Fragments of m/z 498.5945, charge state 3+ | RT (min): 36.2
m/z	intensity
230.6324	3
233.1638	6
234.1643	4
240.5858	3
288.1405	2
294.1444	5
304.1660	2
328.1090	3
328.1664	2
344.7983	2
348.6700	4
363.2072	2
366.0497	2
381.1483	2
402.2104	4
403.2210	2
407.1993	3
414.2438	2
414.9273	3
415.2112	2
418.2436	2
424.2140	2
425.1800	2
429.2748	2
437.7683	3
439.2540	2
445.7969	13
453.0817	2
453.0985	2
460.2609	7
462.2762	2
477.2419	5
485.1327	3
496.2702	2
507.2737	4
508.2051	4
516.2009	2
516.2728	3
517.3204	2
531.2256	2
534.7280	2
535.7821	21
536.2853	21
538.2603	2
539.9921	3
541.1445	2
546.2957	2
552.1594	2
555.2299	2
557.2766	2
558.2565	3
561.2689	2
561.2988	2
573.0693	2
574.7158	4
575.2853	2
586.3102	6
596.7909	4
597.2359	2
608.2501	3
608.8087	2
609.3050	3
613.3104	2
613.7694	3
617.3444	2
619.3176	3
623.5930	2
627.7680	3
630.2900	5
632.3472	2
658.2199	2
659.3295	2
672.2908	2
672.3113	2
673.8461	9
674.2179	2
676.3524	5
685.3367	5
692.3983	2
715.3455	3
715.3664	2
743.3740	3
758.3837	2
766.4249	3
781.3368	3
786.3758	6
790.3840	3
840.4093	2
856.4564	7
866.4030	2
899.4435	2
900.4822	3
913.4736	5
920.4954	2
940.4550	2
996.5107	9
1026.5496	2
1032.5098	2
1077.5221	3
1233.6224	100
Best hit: FIYGPLLDDRER 99%
Bond coverage: 8 of 11
From protein: 2-polyprenylphenol 6-hydroxylase accessory protein ubiB (CCNA_03421, A0A0H3CD82)
Taxon: Caulobacter vibrioides
Measured neutral mass: 1492.762 Da
Order taken from the database: P5-L6, L7-D8, E11-R12
Assigned peaks: {"230.6324": "y3++", "233.1638": "a2", "304.1660": "y2", "402.2104": "y6++", "439.2540": "int PLLD", "460.2609": "y3", "507.2737": "y8++", "516.2009": "int DDRE", "535.7821": "y9++", "536.2853": "y9++ iso1", "557.2766": "y4-H2O", "558.2565": "y4-NH3", "575.2853": "y4", "608.8087": "y10-NH3++", "609.3050": "y10-NH3++ iso1", "672.3113": "y5-H2O", "673.8461": "y11++", "786.3758": "y6-NH3", "899.4435": "y7-NH3", "996.5107": "y8-NH3", "1233.6224": "y10"}

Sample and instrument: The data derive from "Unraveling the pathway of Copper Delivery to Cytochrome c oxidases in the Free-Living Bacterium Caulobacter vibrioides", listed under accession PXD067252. The sample analysed here came from Caulobacter vibrioides NA1000. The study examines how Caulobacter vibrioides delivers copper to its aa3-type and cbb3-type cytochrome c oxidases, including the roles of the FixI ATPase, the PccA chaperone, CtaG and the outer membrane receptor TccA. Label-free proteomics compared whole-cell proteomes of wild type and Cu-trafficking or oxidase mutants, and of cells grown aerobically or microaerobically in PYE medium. Conditions of this sample: strain: NA1000; material: whole cells. The proteins were cleaved with trypsin. Instrument | timsTOF Pro.